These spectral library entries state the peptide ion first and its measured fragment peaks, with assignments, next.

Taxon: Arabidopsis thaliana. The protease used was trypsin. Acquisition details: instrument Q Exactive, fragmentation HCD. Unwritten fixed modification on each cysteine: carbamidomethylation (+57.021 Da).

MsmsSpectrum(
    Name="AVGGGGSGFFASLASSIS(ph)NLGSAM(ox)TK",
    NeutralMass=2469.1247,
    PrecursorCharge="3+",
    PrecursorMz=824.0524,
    data=[(171.113, 35, "b2"), (175.119, 14), (226.238, 37), (226.254, 100), (228.135, 10, "b3"), (248.161, 18, "y2"), (263.141, 12), (352.189, 12), (395.198, 16, "y3"), (489.228, 21), (498.231, 11), (545.771, 13), (546.280, 12), (553.266, 23, "y5"), (555.277, 12), (590.295, 16), (610.288, 82, "y6"), (690.325, 12, "b9"), (723.369, 17, "y7"), (738.335, 14, "y14++"), (777.318, 14), (785.389, 12), (792.059, 13), (807.455, 13), (837.410, 20, "y8"), (876.382, 16), (906.439, 18, "y9-H3PO4"), (908.433, 17, "b11"), (931.436, 13), (977.445, 35, "b12-H2O"), (995.462, 23, "b12"), (1004.404, 30, "y9"), (1077.511, 14), (1090.521, 11, "b13-H2O"), (1101.530, 17, "y24-H3PO4++"), (1108.546, 19, "b13"), (1150.517, 10, "y24++"), (1193.581, 15, "y12-H3PO4"), (1291.568, 20, "y12"), (1363.604, 12)]
)
Reliability: near certain

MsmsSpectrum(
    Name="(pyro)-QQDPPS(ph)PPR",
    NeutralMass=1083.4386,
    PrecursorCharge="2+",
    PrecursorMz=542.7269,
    data=[(129.066, 6), (175.119, 4, "y1"), (185.092, 5, "int DP-CO"), (195.076, 2), (195.112, 2, "int PP"), (212.103, 6, "a2"), (213.087, 3, "int DP"), (219.627, 2, "y4-H3PO4++"), (222.087, 2, "b2-H2O"), (223.071, 1, "b2-NH3"), (226.252, 7), (240.098, 18, "b2"), (264.134, 7), (272.088, 1), (272.172, 3, "y2"), (316.679, 27, "y6-H3PO4++"), (317.142, 8, "y5++"), (325.684, 2), (338.098, 3, "b3-NH3"), (355.125, 15, "b3"), (362.111, 5, "int PPS(ph)"), (365.668, 100, "y6++"), (369.224, 26, "y3"), (374.193, 1, "y7-H3PO4++"), (379.162, 1), (405.662, 3), (423.181, 7, "y7++"), (438.246, 8, "y4-H3PO4"), (452.177, 7, "b4"), (466.241, 1), (485.226, 1), (493.737, 8, "parent-H3PO4++"), (535.299, 33, "y5-H3PO4"), (536.224, 5, "y4"), (618.251, 2, "b6-H3PO4"), (632.351, 13, "y6-H3PO4"), (633.276, 18, "y5"), (730.328, 23, "y6"), (747.377, 2, "y7-H3PO4"), (845.356, 3, "y7")]
)
Reliability: near certain

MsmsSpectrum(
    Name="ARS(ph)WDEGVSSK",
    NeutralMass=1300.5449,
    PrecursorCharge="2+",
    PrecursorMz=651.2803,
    data=[(147.112, 12, "y1"), (175.119, 9), (198.152, 4), (211.118, 6, "b2-NH3"), (226.237, 19), (226.253, 56), (234.144, 13, "y2"), (267.144, 4), (321.176, 16, "y3"), (412.608, 4), (477.269, 4, "y5"), (481.043, 4), (557.291, 12), (567.440, 5), (580.770, 6), (593.283, 9), (601.813, 22), (602.290, 100, "parent-H3PO4++"), (602.614, 5), (603.278, 9), (606.303, 8, "y6"), (608.285, 6), (611.296, 16), (611.956, 10), (612.285, 13), (612.623, 6), (617.961, 47), (618.294, 24), (618.624, 5), (619.218, 4), (642.270, 6, "parent-H2O++"), (642.763, 6, "parent-NH3++"), (644.615, 5), (645.515, 4), (646.332, 11), (658.335, 6), (668.797, 5), (696.248, 8, "b5"), (981.377, 9, "b8"), (1145.329, 4)]
)
Reliability: near certain